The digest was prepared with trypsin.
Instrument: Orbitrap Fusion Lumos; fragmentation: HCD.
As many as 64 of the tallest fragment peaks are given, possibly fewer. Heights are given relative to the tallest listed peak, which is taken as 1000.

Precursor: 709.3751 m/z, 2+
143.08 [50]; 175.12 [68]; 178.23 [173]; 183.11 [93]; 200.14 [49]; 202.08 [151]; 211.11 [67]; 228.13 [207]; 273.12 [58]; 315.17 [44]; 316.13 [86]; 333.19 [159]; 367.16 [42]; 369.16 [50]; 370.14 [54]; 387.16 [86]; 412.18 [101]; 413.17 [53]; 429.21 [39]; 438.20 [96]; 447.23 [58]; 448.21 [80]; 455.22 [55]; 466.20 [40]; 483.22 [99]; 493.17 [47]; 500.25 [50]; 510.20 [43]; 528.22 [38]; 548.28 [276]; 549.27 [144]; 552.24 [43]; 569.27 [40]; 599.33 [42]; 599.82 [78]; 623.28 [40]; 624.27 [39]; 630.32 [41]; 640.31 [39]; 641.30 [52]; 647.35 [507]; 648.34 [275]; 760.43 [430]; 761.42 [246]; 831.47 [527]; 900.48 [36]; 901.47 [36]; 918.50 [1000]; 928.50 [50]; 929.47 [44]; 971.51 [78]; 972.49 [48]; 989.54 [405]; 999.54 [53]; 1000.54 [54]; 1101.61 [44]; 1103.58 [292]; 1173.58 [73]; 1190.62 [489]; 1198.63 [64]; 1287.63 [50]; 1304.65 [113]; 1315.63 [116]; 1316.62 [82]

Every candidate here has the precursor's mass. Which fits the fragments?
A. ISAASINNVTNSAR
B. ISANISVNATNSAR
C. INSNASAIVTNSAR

Choice C (INSNASAIVTNSAR).

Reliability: 99%
Annotation: 175.12 y(1), 333.19 y(3), 447.23 y(4), 548.28 y(5), 647.35 y(6), 760.43 y(7), 831.47 y(8), 918.50 y(9), 989.54 y(10), 1103.58 y(11), 1190.62 y(12), 1304.65 y(13), 228.13 b(2), 315.17 b(3), 429.21 b(4), 500.25 b(5), 971.51 b(10), 630.32 y(6)-NH3, 901.47 y(9)-NH3, 1173.58 y(12)-NH3, 1287.63 y(13)-NH3, 211.11 b(2)-NH3, 412.18 b(4)-NH3, 483.22 b(5)-NH3, 569.27 b(6)-H2O, 640.31 b(7)-H2O, 641.30 b(7)-NH3, 200.14 a(2), 202.08 int. NS, 273.12 int. SNA, 316.13 int. NSN, 387.16 int. NSNA